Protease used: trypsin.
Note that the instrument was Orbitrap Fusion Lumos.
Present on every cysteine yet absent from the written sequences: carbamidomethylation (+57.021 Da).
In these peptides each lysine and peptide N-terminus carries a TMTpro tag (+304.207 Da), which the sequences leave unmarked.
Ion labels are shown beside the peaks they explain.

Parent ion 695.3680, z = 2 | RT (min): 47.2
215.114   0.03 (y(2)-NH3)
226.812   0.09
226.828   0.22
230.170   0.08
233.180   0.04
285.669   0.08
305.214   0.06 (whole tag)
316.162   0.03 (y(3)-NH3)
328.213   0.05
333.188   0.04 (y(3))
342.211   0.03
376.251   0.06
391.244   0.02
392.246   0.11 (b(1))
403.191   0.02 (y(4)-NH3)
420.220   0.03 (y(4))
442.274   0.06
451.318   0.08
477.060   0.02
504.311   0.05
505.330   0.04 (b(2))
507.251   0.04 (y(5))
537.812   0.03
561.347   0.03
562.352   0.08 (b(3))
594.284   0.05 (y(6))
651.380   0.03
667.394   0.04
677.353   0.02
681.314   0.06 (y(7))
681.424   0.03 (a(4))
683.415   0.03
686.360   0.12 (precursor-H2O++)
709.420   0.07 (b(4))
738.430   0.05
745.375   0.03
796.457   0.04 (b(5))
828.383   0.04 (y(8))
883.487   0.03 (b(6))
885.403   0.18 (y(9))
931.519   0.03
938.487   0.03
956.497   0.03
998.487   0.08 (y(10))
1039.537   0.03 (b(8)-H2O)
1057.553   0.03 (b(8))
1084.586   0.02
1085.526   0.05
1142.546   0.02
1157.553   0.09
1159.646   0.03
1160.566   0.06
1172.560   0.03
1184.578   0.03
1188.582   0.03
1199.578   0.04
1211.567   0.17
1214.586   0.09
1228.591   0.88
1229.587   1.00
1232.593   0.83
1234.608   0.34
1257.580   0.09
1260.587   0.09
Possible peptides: {"SIGFSSSSTGR": "99%"}
Calculated monoisotopic mass: 1388.7220 Da | Error: -0.4 ppm | Cleavages seen: 8 of 10 | Neutral mass: 1388.721 Da | Residues the ladder does not order: T9-R11
Probably co-isolated: AQFASEK/2 at m/z 694.90, with y(1) 451.318; b(2) 504.311; b(3) 651.380; y(3) 667.394; y(4) 738.430; b(6) 938.487